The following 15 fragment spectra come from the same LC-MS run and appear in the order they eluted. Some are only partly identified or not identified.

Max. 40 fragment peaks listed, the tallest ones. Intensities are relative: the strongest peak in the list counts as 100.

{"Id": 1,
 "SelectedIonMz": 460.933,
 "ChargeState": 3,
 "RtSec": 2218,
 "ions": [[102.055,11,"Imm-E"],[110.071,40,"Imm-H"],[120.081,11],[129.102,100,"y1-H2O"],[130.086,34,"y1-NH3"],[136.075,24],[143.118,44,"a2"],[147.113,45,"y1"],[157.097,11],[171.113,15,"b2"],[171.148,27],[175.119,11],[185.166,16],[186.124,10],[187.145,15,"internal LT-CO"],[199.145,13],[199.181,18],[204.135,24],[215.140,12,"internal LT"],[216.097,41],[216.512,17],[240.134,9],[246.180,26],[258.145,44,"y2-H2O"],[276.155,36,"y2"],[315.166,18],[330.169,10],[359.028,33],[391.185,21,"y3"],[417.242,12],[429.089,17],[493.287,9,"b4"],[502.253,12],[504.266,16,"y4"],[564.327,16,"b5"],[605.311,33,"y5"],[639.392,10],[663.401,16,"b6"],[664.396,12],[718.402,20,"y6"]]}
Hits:
  AVHK[Carbamidomethyl]AVLTIDEK (35%)
  AVH[Carbamidomethyl]KAVLTIDEK (35%)
These differ only in where the modification sits.

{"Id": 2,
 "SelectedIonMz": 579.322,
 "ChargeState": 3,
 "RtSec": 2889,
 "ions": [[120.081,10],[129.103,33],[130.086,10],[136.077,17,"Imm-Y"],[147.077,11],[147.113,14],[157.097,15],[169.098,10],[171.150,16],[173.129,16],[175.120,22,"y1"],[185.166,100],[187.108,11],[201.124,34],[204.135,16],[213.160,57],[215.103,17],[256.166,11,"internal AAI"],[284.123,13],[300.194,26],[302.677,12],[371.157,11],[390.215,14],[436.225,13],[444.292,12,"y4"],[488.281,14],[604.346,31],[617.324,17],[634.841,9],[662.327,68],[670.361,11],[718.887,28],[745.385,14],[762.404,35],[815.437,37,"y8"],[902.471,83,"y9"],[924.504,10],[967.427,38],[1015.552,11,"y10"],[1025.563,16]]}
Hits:
  QYRKAAISGENAGLVR as its M+3 isotope (90%)
Theoretical neutral mass: 1731.9380 Da | Backbone bonds with an ion: 5 of 15 | Species: Homo sapiens

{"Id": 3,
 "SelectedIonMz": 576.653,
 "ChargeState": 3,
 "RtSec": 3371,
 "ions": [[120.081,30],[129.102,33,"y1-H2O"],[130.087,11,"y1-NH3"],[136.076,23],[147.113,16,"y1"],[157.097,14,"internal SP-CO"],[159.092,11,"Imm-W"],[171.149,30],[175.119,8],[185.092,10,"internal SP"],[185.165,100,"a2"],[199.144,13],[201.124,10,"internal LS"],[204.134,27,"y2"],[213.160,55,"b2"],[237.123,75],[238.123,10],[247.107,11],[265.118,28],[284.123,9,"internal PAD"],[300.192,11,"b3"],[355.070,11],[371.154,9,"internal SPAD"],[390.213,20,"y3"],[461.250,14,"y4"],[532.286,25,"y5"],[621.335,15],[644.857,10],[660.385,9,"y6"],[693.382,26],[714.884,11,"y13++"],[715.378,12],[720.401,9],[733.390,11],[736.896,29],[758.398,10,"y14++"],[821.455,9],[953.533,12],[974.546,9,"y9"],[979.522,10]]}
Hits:
  VLSPADK[Carbamyl]TNVKAAWGK (50%)
  [Carbamyl]-VLSPADKTNVKAAWGK (20%)
These differ only in where the modification sits.

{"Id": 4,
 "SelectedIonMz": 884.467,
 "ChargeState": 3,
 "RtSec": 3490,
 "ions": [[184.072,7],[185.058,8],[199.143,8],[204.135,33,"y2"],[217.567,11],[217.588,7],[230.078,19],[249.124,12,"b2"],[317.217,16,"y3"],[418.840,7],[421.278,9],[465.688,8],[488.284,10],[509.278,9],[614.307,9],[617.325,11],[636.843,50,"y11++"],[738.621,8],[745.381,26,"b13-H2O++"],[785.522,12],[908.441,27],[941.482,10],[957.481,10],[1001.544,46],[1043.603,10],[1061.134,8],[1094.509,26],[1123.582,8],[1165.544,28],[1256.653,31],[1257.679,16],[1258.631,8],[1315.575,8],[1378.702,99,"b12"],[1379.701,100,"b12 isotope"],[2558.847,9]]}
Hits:
  TFAHYATFRLLGEVDHYQLALGK as its M+1 isotope (60%)

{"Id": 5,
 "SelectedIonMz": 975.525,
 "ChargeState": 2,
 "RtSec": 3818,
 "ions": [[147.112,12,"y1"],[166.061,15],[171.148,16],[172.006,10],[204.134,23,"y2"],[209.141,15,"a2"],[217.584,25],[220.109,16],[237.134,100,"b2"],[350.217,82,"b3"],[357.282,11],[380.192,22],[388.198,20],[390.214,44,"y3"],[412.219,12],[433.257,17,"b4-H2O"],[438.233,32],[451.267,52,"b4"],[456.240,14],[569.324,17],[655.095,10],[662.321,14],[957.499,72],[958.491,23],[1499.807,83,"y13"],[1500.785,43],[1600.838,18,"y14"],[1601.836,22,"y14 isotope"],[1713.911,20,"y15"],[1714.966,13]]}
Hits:
  VHLTPEEK[Carbamidomethyl]TAVNALWGK (30%)
  VHLTPEE[Carbamidomethyl]KTAVNALWGK (5%)
  VHLTPE[Carbamidomethyl]EKTAVNALWGK (5%)
These differ only in where the modification sits.

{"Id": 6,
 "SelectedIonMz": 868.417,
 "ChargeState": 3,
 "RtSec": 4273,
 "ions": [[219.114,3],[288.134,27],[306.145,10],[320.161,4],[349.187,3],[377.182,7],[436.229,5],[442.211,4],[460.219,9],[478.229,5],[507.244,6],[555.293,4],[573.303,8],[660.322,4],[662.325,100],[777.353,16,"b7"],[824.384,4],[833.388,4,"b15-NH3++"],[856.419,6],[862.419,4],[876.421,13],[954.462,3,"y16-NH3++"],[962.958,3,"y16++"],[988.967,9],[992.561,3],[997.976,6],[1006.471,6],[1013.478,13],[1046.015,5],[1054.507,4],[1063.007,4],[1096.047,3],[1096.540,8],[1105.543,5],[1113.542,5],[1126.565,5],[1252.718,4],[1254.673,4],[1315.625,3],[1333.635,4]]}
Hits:
  MTSNFPVDLSDYPKSLHM[Oxidation]YANR as its M+1 isotope (25%)

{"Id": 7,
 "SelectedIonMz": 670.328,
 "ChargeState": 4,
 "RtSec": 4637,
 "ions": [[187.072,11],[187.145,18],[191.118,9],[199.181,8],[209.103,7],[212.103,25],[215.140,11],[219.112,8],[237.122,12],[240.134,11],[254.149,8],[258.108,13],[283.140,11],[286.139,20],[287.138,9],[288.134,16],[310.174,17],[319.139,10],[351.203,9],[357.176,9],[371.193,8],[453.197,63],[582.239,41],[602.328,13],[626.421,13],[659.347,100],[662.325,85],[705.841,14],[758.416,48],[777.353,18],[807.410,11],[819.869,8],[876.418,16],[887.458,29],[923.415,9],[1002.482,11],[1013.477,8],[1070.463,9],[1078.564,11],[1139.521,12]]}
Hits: no reliable match

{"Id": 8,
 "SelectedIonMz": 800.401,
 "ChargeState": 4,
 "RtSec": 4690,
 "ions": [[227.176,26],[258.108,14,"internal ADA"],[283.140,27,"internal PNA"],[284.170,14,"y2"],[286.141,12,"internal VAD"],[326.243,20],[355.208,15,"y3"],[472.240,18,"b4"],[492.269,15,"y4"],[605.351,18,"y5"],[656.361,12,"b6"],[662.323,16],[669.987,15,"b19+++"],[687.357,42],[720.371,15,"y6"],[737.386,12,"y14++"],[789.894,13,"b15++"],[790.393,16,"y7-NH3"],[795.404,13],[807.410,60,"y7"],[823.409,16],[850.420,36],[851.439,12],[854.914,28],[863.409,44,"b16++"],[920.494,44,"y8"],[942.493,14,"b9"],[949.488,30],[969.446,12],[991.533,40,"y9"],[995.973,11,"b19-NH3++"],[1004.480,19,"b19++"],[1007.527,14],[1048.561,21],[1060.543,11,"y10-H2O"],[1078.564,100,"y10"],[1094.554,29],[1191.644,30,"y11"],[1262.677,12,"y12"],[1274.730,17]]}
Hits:
  K[Carboxymethyl]VADALTNAVAHVDDM[Oxidation]PNALSALSDLHAHK (70%)

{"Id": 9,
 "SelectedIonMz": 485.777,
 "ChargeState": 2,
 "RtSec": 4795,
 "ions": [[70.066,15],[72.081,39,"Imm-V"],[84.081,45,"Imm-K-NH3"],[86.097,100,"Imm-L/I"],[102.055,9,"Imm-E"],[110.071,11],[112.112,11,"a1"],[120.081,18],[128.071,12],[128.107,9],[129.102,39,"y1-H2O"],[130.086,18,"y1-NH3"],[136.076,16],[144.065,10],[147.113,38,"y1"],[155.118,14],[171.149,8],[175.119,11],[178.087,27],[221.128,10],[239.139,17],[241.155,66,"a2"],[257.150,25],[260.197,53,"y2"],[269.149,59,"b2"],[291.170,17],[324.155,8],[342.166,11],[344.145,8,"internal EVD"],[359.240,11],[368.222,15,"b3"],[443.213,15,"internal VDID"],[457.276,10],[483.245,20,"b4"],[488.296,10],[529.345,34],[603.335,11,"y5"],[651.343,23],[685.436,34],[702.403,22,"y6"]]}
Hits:
  [Delta:H(2)C(2)]-LEVDIDIK (90%)
Theoretical neutral mass: 969.5383 Da | Backbone bonds with an ion: 5 of 7 | Species: Homo sapiens

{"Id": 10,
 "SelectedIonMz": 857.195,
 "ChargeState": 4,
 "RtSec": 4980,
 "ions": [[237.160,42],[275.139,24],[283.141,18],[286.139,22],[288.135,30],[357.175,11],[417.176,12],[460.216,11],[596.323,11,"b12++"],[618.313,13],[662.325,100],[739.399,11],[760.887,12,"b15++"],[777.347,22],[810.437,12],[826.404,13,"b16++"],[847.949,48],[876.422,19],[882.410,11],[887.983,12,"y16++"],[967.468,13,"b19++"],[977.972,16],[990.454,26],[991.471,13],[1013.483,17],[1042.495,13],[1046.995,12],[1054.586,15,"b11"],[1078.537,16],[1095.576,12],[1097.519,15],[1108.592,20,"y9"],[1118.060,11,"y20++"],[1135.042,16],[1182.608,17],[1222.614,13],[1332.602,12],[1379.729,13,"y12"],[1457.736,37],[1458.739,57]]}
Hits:
  KVADALTNAVAHVDDMPNALSALSDLH[Oxidation]AH[Oxidation]KLR (35%)

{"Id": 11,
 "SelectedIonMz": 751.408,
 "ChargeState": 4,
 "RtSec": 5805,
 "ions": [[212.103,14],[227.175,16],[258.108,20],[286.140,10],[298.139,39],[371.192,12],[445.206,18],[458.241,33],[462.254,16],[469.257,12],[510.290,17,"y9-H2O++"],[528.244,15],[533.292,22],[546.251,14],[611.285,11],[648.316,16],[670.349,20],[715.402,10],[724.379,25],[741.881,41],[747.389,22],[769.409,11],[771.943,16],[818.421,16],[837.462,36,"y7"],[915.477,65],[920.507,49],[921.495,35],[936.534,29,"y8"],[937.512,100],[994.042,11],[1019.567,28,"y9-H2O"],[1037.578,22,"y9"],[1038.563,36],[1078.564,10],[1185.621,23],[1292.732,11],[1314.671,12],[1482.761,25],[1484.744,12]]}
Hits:
  EEPGFLTGLKIPAPWAAGKTVETVHPVR as its M+2 isotope (60%)

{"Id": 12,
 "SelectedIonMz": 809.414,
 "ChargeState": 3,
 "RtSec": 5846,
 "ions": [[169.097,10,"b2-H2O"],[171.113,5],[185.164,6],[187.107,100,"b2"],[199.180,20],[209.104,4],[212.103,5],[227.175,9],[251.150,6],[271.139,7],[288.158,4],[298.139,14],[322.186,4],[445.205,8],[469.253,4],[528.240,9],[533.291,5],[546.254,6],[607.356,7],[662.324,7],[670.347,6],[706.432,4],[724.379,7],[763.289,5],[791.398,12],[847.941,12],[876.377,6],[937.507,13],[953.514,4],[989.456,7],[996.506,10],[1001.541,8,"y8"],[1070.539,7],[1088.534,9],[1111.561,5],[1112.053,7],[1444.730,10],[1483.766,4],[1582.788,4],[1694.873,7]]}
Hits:
  VSSVGANFLC[Carbamidomethyl]LGM[Oxidation]ALC[Carbamidomethyl]PRQATR as its M+2 isotope (50%)

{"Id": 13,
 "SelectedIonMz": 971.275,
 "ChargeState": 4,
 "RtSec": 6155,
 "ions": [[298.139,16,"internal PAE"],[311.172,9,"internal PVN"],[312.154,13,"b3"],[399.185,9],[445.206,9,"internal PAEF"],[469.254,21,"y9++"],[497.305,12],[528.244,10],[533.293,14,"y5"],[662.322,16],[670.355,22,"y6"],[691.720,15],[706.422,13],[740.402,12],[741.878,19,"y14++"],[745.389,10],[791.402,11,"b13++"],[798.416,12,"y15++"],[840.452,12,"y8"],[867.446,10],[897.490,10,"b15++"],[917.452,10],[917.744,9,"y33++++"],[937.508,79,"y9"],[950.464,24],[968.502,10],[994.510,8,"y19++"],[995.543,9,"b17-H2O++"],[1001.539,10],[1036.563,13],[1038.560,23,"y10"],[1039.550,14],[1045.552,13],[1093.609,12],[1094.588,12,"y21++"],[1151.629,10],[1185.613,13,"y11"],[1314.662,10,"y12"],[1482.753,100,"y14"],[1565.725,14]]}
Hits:
  VDPVNFK[Carboxymethyl]LLSHC[Carbamidomethyl]LLVTLAAHLPAEFTPAVHASLDK (35%)

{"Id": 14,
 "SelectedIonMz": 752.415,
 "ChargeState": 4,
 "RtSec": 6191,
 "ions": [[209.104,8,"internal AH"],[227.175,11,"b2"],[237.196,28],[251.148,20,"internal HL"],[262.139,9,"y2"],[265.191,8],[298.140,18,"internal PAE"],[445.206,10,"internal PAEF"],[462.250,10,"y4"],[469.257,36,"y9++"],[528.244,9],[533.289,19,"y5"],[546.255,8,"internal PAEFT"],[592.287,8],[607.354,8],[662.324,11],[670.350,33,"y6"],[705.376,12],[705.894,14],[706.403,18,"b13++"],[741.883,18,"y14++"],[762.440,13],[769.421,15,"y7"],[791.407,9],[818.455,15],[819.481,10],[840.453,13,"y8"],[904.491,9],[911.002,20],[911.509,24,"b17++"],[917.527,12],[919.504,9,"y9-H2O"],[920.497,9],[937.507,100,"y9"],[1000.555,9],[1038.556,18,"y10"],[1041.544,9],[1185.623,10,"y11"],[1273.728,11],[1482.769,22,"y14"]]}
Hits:
  LLSHC[Carbamidomethyl]LLVT[Dehydrated]LAAHLPAEFTPAVHASLDK (20%)
  LLS[Dehydrated]HC[Carbamidomethyl]LLVTLAAHLPAEFTPAVHASLDK (15%)
These differ only in where the modification sits.

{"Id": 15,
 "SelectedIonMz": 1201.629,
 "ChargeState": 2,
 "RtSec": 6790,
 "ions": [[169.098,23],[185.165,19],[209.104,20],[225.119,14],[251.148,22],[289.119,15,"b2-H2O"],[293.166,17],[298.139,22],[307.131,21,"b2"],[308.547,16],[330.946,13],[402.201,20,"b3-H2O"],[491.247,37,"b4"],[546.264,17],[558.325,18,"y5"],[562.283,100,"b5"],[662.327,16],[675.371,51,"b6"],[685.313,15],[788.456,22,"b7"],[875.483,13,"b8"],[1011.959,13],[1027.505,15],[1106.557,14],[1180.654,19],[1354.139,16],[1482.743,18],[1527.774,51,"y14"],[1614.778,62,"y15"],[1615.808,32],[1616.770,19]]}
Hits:
  [Acetyl]-YTIAALLSPYSYSTTAVVTNPK (40%)

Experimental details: The sample comes from Homo sapiens. Human fingertip amputations were treated with a silicone finger cap with a reservoir from which wound fluid was collected at regular intervals during regeneration. Wound fluid proteomes were profiled by gel-based LC-MS/MS to characterize four clinically defined regeneration phases (coagulation, hypergranulation, proliferation, epithelialization). Each wound fluid sample was separated on a gel and cut into several regions that were measured separately. Experimental condition: material: wound fluid; clinical group: fingertip amputation wound; treatment: silicone finger cap. Proteolysis: trypsin. Instrument = Q Exactive HF.